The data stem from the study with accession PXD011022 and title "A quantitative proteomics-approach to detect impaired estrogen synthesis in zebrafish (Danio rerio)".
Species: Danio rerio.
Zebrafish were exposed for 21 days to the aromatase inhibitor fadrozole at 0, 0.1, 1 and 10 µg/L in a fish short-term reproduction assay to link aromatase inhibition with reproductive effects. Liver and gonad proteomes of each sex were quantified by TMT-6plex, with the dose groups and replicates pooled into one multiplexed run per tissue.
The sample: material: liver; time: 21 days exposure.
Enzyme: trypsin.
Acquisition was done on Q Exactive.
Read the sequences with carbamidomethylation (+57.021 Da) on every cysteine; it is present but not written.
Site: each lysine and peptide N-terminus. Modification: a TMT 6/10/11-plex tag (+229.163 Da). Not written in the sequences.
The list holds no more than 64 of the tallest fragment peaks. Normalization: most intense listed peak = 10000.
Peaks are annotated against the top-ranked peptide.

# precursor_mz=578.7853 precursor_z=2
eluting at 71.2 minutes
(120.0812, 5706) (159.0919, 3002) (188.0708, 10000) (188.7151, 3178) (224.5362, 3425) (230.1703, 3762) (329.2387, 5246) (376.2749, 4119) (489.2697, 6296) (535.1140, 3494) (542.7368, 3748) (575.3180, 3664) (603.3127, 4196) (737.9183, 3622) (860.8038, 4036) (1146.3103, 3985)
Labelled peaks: 329.2387 b(1) +V; 489.2697 b(2) +C; 603.3127 b(3) +N; 575.3180 a(3); 120.0812 F immonium; 159.0919 W immonium; 230.1703 cleaved tag
Assignment: VCNFTTW (very likely, 90%)
Mass error: -2.2 ppm; Share of listed intensity explained: 45%; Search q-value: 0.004; Residues whose order the peaks leave open: F4-W7